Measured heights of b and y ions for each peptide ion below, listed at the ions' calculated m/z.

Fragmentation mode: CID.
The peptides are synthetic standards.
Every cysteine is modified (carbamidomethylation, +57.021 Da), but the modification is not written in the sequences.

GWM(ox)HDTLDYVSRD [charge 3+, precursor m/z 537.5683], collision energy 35
189.09 1 y3²⁺
238.63 5 y4²⁺
244.11 5 b2
290.15 7 y2
320.16 19 y5²⁺
322.12 2 b5²⁺
377.18 98 y3
391.14 10 b3
429.18 20 b7²⁺
434.21 8 y7²⁺
476.25 84 y4
484.74 24 y8²⁺
486.70 92 b8²⁺
528.20 100 b4
542.25 1 y9²⁺
568.23 78 b9²⁺
610.78 6 y10²⁺
617.76 56 b10²⁺
639.31 43 y5
643.23 7 b5
661.28 8 b11²⁺
684.30 19 y11²⁺
739.33 42 b12²⁺
744.28 6 b6
754.34 36 y6
777.34 26 y12²⁺
857.36 15 b7
867.42 3 y7
968.47 1 y8
972.39 12 b8
1083.50 1 y9
1135.45 5 b9

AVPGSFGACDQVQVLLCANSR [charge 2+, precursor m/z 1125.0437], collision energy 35
376.19 1 y3
412.22 1 b5
447.23 1 y4
559.29 1 b6
580.32 1 y10²⁺
607.26 5 y5
616.31 1 b7
644.35 1 y11²⁺
687.35 3 b8
720.35 5 y6
817.39 2 y14²⁺
833.43 8 y7
847.38 2 b9
919.44 2 y16²⁺
932.50 3 y8
962.40 2 b10
962.95 2 y17²⁺
991.46 1 y18²⁺
1039.99 100 y19²⁺
1060.56 12 y9
1089.53 3 y20²⁺
1090.46 3 b11
1159.63 1 y10
1189.53 3 b12
1287.68 3 y11
1317.59 1 b13
1402.71 2 y12
1416.66 8 b14
1529.74 3 b15
1562.74 2 y13
1633.78 7 y14
1642.83 3 b16
1690.80 2 y15
1802.86 1 b17
1837.87 1 y16
1873.89 1 b18
1981.92 1 y18
1987.94 1 b19

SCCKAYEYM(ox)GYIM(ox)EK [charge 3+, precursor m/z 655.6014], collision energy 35
248.07 12 b2
276.16 8 y2
304.12 2 b5²⁺
350.17 2 y5²⁺
378.68 2 y6²⁺
385.65 2 b6²⁺
408.10 7 b3
423.19 19 y3
450.17 9 b7²⁺
452.20 26 y7²⁺
531.70 20 b8²⁺
533.73 57 y8²⁺
536.20 50 b4
536.27 50 y4
598.25 12 y9²⁺
605.22 48 b9²⁺
607.23 7 b5
633.73 12 b10²⁺
679.79 7 y10²⁺
699.34 16 y5
715.26 14 b11²⁺
715.30 14 y11²⁺
756.36 100 y6
770.30 20 b6
771.81 14 b12²⁺
779.35 13 y12²⁺
845.32 6 b13²⁺
859.37 100 y13²⁺
899.34 43 b7
903.40 30 y7
909.85 6 b14²⁺
1062.40 13 b8
1066.46 12 y8
1195.50 2 y9
1209.44 1 b9
1266.46 1 b10
1358.56 1 y10

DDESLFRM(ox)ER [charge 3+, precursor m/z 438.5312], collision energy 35
175.12 6 y1
226.10 1 y3²⁺
231.06 18 b2
304.15 7 y4²⁺
304.16 7 y2
360.10 8 b3
377.69 23 y5²⁺
432.20 26 b7²⁺
434.23 2 y6²⁺
447.14 2 b4
451.20 4 y3
477.74 54 y7²⁺
505.72 2 b8²⁺
542.27 100 y8²⁺
560.22 3 b5
570.24 4 b9²⁺
599.78 5 y9²⁺
707.29 1 b6
867.45 1 y6
1010.42 1 b8